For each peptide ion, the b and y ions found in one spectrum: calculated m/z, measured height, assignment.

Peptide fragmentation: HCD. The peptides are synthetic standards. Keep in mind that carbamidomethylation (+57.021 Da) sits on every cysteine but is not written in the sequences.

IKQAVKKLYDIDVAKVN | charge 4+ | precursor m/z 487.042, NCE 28
133.061 | 0.54 = y1
232.129 | 0.05 = y2
242.186 | 0.14 = b2
265.668 | 0.16 = y5 2+
323.182 | 0.03 = y6 2+
360.224 | 0.19 = y3
370.245 | 0.03 = b3
379.724 | 0.03 = y7 2+
396.576 | 0.41 = b10 3+
431.261 | 1.00 = y4
434.271 | 0.19 = b11 3+
455.316 | 0.05 = b8 2+
472.613 | 0.84 = b12 3+
505.636 | 0.03 = b13 3+
529.315 | 0.03 = b14 3+
530.330 | 0.46 = y5
536.847 | 0.16 = b9 2+
540.350 | 0.03 = b5
568.661 | 0.05 = y15 3+
594.361 | 0.84 = b10 2+
611.359 | 0.19 = y16 3+
645.357 | 0.62 = y6
650.903 | 0.16 = b11 2+
708.417 | 0.68 = b12 2+
757.951 | 0.03 = b13 2+
758.441 | 0.08 = y7
793.469 | 0.05 = b14 2+

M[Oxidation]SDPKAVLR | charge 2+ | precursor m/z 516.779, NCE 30
175.119 | 0.42 = y1
235.075 | 0.28 = b2
288.203 | 0.08 = y2
342.232 | 0.84 = y6 2+
350.102 | 0.38 = b3
387.271 | 0.06 = y3
429.723 | 0.04 = b8 2+
443.261 | 0.06 = y8 2+
458.309 | 0.20 = y4
586.404 | 0.07 = y5
683.456 | 1.00 = y6
798.483 | 0.13 = y7
858.439 | 0.05 = b8
885.515 | 0.08 = y8

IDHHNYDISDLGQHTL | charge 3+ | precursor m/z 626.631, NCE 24
132.102 | 0.30 = y1
229.118 | 0.04 = b2
233.150 | 1.00 = y2
309.143 | 0.03 = b5 2+
334.690 | 0.03 = y6 2+
370.208 | 0.07 = y3
390.675 | 0.05 = b6 2+
435.719 | 0.03 = y8 2+
448.188 | 0.59 = b7 2+
492.261 | 0.02 = y9 2+
498.267 | 0.02 = y4
503.236 | 0.02 = b4
504.730 | 0.22 = b8 2+
548.246 | 0.16 = b9 2+
555.289 | 0.26 = y5
605.760 | 0.30 = b10 2+
617.279 | 0.04 = b5
662.302 | 0.07 = b11 2+
668.373 | 0.14 = y6
780.342 | 0.03 = b6
783.400 | 0.19 = y7
825.387 | 0.02 = y14 2+
870.432 | 0.31 = y8
895.369 | 0.23 = b7
983.516 | 0.05 = y9
1008.453 | 0.06 = b8
1098.543 | 0.02 = y10
1210.512 | 0.04 = b10

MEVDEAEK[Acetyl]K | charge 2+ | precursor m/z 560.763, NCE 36
147.113 | 0.25 = y1
261.090 | 0.97 = b2
317.218 | 1.00 = y2
360.159 | 0.03 = b3
446.261 | 0.19 = y3
517.298 | 0.35 = y4
646.341 | 0.30 = y5
761.368 | 0.59 = y6
860.436 | 0.59 = y7
989.479 | 0.19 = y8

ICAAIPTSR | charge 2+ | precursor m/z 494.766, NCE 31
175.119 | 0.06 = y1
262.151 | 0.01 = y2
274.122 | 0.24 = b2
345.159 | 0.13 = b3
416.196 | 0.16 = b4
438.224 | 0.06 = y8 2+
460.251 | 0.69 = y4
573.336 | 0.18 = y5
644.373 | 0.39 = y6
715.410 | 1.00 = y7
875.440 | 0.26 = y8

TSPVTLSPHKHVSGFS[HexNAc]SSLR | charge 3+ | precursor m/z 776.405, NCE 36
175.119 | 0.16 = y1
189.087 | 0.17 = b2
286.140 | 0.11 = b3
599.340 | 0.13 = b6
783.425 | 0.16 = b8
821.421 | 0.19 = y13 2+
864.937 | 0.20 = y14 2+
920.484 | 0.21 = b9
921.479 | 0.16 = y15 2+
956.468 | 0.37 = y7
972.003 | 1.00 = y16 2+
1021.537 | 0.51 = y17 2+
1043.500 | 1.00 = y8
1070.063 | 0.36 = y18 2+
1142.569 | 0.72 = y9
1279.628 | 0.73 = y10

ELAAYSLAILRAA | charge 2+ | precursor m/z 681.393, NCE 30
161.092 | 0.09 = y2
243.134 | 0.39 = b2
314.171 | 0.41 = b3
317.193 | 0.20 = y3
385.208 | 0.19 = b4
430.277 | 0.32 = y4
543.361 | 0.31 = y5
548.271 | 0.05 = b5
614.398 | 0.62 = y6
635.304 | 0.03 = b6
727.482 | 0.41 = y7
748.388 | 0.03 = b7
814.515 | 1.00 = y8
932.509 | 0.07 = b9
977.578 | 0.78 = y9
1048.615 | 0.39 = y10
1119.652 | 0.39 = y11

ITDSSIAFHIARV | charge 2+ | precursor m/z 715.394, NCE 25
215.139 | 0.26 = b2
274.187 | 0.13 = y2
330.166 | 0.10 = b3
345.224 | 0.28 = y3
407.240 | 0.03 = y7 2+
417.198 | 0.10 = b4
458.309 | 0.26 = y4
463.782 | 0.04 = y8 2+
504.230 | 0.16 = b5
507.298 | 0.06 = y9 2+
550.814 | 0.37 = y10 2+
595.367 | 0.57 = y5
608.328 | 0.55 = y11 2+
617.314 | 0.07 = b6
656.854 | 0.43 = b12 2+
658.852 | 0.77 = y12 2+
688.351 | 0.10 = b7
742.436 | 0.60 = y6
813.473 | 1.00 = y7
835.420 | 0.05 = b8
926.557 | 0.32 = y8
972.479 | 0.18 = b9
1013.589 | 0.24 = y9
1085.563 | 0.15 = b10
1100.621 | 0.17 = y10
1156.600 | 0.08 = b11
1215.648 | 0.38 = y11
1316.696 | 0.07 = y12

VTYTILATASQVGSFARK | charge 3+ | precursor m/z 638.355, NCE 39
147.113 | 0.15 = y1
201.123 | 0.43 = b2
303.214 | 0.06 = y2
333.190 | 0.06 = y6 2+
374.251 | 0.08 = y3
465.234 | 0.09 = b4
490.270 | 0.08 = y9 2+
521.319 | 0.10 = y4
525.788 | 0.02 = y10 2+
576.312 | 0.11 = y11 2+
608.352 | 0.13 = y5
611.831 | 0.12 = y12 2+
665.373 | 1.00 = y6
668.373 | 0.10 = y13 2+
724.915 | 0.04 = y14 2+
764.441 | 0.54 = y7
892.500 | 0.19 = y8
979.532 | 0.52 = y9
1050.569 | 0.38 = y10
1151.617 | 0.45 = y11
1222.654 | 0.46 = y12
1335.738 | 0.22 = y13
1448.822 | 0.04 = y14

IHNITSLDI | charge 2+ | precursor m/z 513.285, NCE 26
132.102 | 0.61 = y1
247.129 | 0.98 = y2
251.150 | 0.11 = b2
360.213 | 0.04 = y3
365.193 | 0.15 = b3
390.224 | 0.03 = b7 2+
447.245 | 0.02 = y4
447.738 | 0.13 = b8 2+
478.277 | 0.32 = b4
548.293 | 0.02 = y5
579.325 | 0.25 = b5
666.357 | 0.39 = b6
779.441 | 0.33 = b7
894.468 | 1.00 = b8

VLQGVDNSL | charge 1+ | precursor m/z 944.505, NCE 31
213.160 | 0.33 = b2
219.134 | 0.10 = y2
341.218 | 0.37 = b3
398.240 | 1.00 = b4
497.308 | 0.22 = b5
604.294 | 0.16 = y6
612.335 | 0.15 = b6
726.378 | 0.09 = b7
732.352 | 0.27 = y7
813.410 | 0.09 = b8

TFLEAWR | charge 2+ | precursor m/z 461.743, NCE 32
175.119 | 0.11 = y1
249.123 | 0.27 = b2
361.198 | 0.04 = y2
362.207 | 0.02 = b3
432.235 | 0.27 = y3
561.278 | 0.44 = y4
562.287 | 0.08 = b5
674.362 | 1.00 = y5
821.430 | 0.07 = y6